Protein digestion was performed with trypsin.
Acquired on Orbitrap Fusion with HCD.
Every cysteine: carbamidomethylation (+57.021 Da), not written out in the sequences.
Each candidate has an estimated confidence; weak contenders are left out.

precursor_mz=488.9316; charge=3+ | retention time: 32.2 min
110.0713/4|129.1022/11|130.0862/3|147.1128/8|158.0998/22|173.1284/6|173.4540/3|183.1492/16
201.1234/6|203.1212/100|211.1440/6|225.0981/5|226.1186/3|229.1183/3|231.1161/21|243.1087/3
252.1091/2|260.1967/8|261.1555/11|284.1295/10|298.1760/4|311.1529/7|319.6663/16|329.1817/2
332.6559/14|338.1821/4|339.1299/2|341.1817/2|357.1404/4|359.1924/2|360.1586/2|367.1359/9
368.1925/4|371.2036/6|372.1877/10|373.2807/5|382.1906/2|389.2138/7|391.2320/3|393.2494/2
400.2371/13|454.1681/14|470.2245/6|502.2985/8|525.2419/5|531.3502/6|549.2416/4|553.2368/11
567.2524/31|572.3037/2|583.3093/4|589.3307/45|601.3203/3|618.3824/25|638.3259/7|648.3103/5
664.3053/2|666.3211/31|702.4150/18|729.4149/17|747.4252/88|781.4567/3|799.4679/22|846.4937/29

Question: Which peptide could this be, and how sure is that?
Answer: ISHNDVPLSLQNK (prob. 99%)

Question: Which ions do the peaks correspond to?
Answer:
- 147.1128: y(1)
- 261.1555: y(2)
- 389.2138: y(3)
- 502.2985: y(4)
- 589.3307: y(5)
- 702.4150: y(6)
- 799.4679: y(7)
- 400.2371: y(7)++
- 201.1234: b(2)
- 338.1821: b(3)
- 567.2524: b(5)
- 284.1295: b(5)++
- 666.3211: b(6)
- 382.1906: b(7)++
- 129.1022: y(1)-H2O
- 130.0862: y(1)-NH3
- 371.2036: y(3)-H2O
- 372.1877: y(3)-NH3
- 572.3037: y(5)-NH3
- 781.4567: y(7)-H2O
- 391.2320: y(7)-H2O++
- 549.2416: b(5)-H2O
- 648.3103: b(6)-H2O
- 173.1284: a(2)
- 638.3259: a(6)
- 298.1760: PLS internal
- 329.1817: SLQ internal
- 367.1359: HND internal
- 454.1681: SHND internal
- 110.0713: Imm-H

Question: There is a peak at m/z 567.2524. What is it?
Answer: Peak m/z 567.2524 -> b(5): the first 5 residues (ISHND), charge 1+.

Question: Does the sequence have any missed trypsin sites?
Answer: None present.

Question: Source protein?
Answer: Chaperone protein ClpB (clpB, A0AA86AP25, Sulfurospirillum multivorans), residues 224 to 236.